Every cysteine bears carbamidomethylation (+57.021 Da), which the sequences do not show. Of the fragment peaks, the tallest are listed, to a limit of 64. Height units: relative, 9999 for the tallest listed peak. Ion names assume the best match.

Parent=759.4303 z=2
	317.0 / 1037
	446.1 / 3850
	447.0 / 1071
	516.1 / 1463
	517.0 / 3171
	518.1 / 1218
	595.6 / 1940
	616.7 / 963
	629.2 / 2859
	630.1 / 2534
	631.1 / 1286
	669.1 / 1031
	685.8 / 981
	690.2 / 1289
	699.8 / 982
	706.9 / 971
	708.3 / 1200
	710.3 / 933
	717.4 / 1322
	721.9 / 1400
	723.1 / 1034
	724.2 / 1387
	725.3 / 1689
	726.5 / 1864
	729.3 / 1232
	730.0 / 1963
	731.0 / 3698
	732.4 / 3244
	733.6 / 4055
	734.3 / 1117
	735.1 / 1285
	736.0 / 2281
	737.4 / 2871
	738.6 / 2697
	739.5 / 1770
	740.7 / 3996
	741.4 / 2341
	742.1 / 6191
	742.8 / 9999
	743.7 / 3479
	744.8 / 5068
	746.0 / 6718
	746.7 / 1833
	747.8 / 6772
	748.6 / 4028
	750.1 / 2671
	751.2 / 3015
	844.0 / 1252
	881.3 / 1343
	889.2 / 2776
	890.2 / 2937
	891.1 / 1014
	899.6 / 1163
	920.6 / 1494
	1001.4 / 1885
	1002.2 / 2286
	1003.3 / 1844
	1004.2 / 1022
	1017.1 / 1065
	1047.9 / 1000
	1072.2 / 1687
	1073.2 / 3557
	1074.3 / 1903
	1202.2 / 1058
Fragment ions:
- 317.0: y3
- 446.1: y4
- 447.0: y4 13C
- 516.1: b5
- 517.0: y5
- 518.1: y5 13C
- 629.2: b6
- 630.1: y6
- 631.1: y6 13C
- 685.8: y13(2+)
- 729.3: a7
- 750.1: p-H2O(2+)
- 751.2: p-NH3(2+)
- 889.2: y8
- 1001.4: b9
- 1002.2: y9
- 1003.3: y9 13C
- 1073.2: y10
- 1074.3: y10 13C
Peptide call: FLLAAIQMIAEAAR
P(correct): 0.98
Close rivals: nothing close
Matched intensity: 27%; Cleavages seen: 8 of 13; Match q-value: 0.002

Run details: Protein digestion was performed with trypsin. Fragmented by CID. Fragment masses are of low resolution, good to about 0.5 m/z.